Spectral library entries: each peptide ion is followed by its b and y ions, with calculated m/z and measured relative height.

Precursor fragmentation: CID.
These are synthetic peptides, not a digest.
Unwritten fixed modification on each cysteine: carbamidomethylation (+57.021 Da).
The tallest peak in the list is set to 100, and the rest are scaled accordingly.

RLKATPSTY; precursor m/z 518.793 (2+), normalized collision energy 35
182.081	14	y1
235.166	1	b4²⁺
270.192	7	b2
283.129	48	y2
334.216	9	b6²⁺
370.161	6	y3
377.732	21	b7²⁺
398.287	22	b3
428.256	53	b8²⁺
467.214	90	y4
469.325	28	b4
568.261	21	y5
570.372	100	b5
639.298	6	y6
667.425	9	b6
754.457	44	b7
767.393	4	y7
855.505	8	b8
880.477	2	y8

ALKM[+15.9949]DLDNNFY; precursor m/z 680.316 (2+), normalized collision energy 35
288.147	1	b5²⁺
313.223	1	b3
329.150	11	y2
402.202	1	b7²⁺
443.193	3	y3
459.223	1	b8²⁺
460.259	3	b4
516.245	13	b9²⁺
588.255	4	y9²⁺
589.779	100	b10²⁺
644.798	1	y10²⁺
672.262	1	y5
688.370	17	b6
785.346	5	y6
803.397	15	b7
900.373	3	y7
917.440	7	b8
1031.483	18	b9
1047.409	5	y8
1175.504	6	y9
1178.551	5	b10
1288.588	1	y10

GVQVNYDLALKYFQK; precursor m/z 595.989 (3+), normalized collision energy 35
285.156	10	b3
293.155	1	y4²⁺
357.203	1	y5²⁺
384.224	3	b4
413.745	1	y6²⁺
422.240	1	y3
449.263	1	y7²⁺
498.267	1	b5
505.805	2	y8²⁺
563.319	2	y9²⁺
585.303	1	y4
644.850	4	y10²⁺
661.330	1	b6
701.872	31	y11²⁺
713.398	1	y5
751.406	72	y12²⁺
776.357	1	b7
815.435	100	y13²⁺
820.428	1	b14²⁺
826.482	1	y6
889.441	1	b8
897.519	1	y7
960.479	1	b9
1073.563	1	b10

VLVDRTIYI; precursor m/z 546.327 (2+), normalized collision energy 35
213.160	13	b2
292.182	1	b5²⁺
295.165	65	y2
312.228	3	b3
333.203	1	y5²⁺
342.706	1	b6²⁺
399.248	3	b7²⁺
408.249	2	y3
427.255	2	b4
440.250	6	y7²⁺
480.779	41	b8²⁺
496.792	2	y8²⁺
509.297	2	y4
583.356	4	b5
665.398	3	y5
684.404	4	b6
780.425	13	y6
797.488	100	b7
879.493	45	y7
960.551	24	b8
992.578	2	y8

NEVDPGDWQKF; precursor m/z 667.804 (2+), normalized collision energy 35
244.093	30	b2
294.181	13	y2
343.161	35	b3
362.177	2	y5²⁺
422.240	6	y3
439.214	10	y7²⁺
458.188	48	b4
496.727	2	y8²⁺
546.261	6	y9²⁺
555.241	5	b5
585.265	59	b10²⁺
608.319	17	y4
610.783	9	y10²⁺
612.262	8	b6
723.346	3	y5
727.289	12	b7
780.367	5	y6
877.420	100	y7
913.369	9	b8
992.447	63	y8
1041.427	31	b9
1091.516	34	y9
1169.522	4	b10

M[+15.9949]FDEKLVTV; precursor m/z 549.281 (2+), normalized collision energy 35
219.134	56	y2
280.194	1	y5²⁺
295.111	11	b2
318.202	3	y3
334.141	1	b5²⁺
390.683	1	b6²⁺
402.229	1	y7²⁺
410.138	8	b3
431.286	3	y4
440.218	8	b7²⁺
475.763	1	y8²⁺
490.742	100	b8²⁺
539.181	6	b4
559.381	5	y5
667.276	3	b5
688.424	9	y6
780.360	12	b6
803.451	25	y7
879.428	99	b7
950.519	2	y8
980.476	16	b8

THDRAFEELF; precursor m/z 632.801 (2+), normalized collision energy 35
239.114	2	b2
279.170	3	y2
291.143	1	b5²⁺
354.141	1	b3
364.677	1	b6²⁺
408.213	1	y3
429.199	2	b7²⁺
456.235	1	y7²⁺
493.720	41	b8²⁺
510.242	1	b4
513.748	1	y8²⁺
537.255	1	y4
550.262	100	b9²⁺
581.279	1	b5
582.278	1	y9²⁺
684.324	1	y5
728.347	4	b6
755.361	1	y6
857.390	5	b7
911.462	1	y7
986.433	11	b8
1026.489	4	y8
1099.517	3	b9
1163.548	1	y9

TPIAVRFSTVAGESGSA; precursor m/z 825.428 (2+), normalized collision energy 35
234.108	1	y3
312.192	2	b3
321.140	4	y4
383.229	3	b4
450.183	2	y5
482.297	3	b5
487.277	1	b9²⁺
507.205	15	y6
536.811	2	b10²⁺
572.330	3	b11²⁺
578.242	46	y7
600.840	2	b12²⁺
634.318	1	y13²⁺
638.398	12	b6
665.362	15	b13²⁺
669.836	1	y14²⁺
677.310	11	y8
708.878	15	b14²⁺
726.378	1	y15²⁺
737.388	5	b15²⁺
774.904	3	y16²⁺
778.358	10	y9
780.904	31	b16²⁺
785.467	10	b7
865.390	4	y10
872.499	21	b8
973.547	19	b9
1012.458	6	y11
1072.615	100	b10
1143.652	52	b11
1168.559	11	y12
1200.674	9	b12
1267.628	5	y13
1329.716	26	b13
1338.665	8	y14
1416.748	3	b14
1451.749	1	y15
1473.770	1	b15
1548.802	1	y16
1560.802	1	b16

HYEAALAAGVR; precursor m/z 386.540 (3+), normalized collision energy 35
151.068	1	b2²⁺
166.108	1	y3²⁺
175.119	13	y1
237.145	21	y5²⁺
251.108	2	b4²⁺
274.187	5	y2
286.627	8	b5²⁺
293.687	17	y6²⁺
301.130	5	b2
329.206	5	y7²⁺
331.209	61	y3
343.169	29	b6²⁺
378.687	78	b7²⁺
402.246	40	y4
414.206	100	b8²⁺
430.172	2	b3
442.717	12	b9²⁺
473.283	33	y5
492.251	3	b10²⁺
501.209	4	b4
572.246	24	b5
586.367	4	y6
657.404	1	y7
685.330	22	b6
756.367	8	b7
884.426	1	b9

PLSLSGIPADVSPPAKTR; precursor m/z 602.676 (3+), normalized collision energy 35
175.119	1	y1
211.144	6	b2
238.153	1	y4²⁺
276.167	1	y2
286.679	1	y5²⁺
298.176	5	b3
335.206	11	y6²⁺
378.722	3	y7²⁺
404.262	1	y3
411.260	3	b4
428.256	5	y8²⁺
475.299	1	y4
485.769	1	y9²⁺
498.292	4	b5
521.288	1	y10²⁺
555.314	1	b6
569.814	37	y11²⁺
572.352	6	y5
626.356	5	y12²⁺
654.867	27	y13²⁺
668.398	7	b7
669.404	17	y6
698.383	42	y14²⁺
754.925	16	y15²⁺
756.436	9	y7
765.451	1	b8
798.441	100	y16²⁺
816.454	1	b17²⁺
836.488	1	b9
854.983	14	y17²⁺
855.505	14	y8
951.515	5	b10
970.532	1	y9
1041.569	1	y10
1050.583	1	b11
1137.615	1	b12
1138.621	7	y11
1251.706	1	y12
1395.759	1	y14

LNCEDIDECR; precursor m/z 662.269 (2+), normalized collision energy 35
228.134	11	b2
335.150	21	y2
346.655	1	y5²⁺
388.165	14	b3
404.169	3	y6²⁺
464.192	33	y3
468.690	1	y7²⁺
517.208	10	b4
548.705	78	y8²⁺
579.219	100	y4
605.727	32	y9²⁺
632.234	17	b5
692.303	35	y5
745.319	19	b6
807.330	69	y6
860.345	16	b7
936.373	48	y7
989.388	7	b8
1096.403	76	y8
1149.419	3	b9
1210.446	3	y9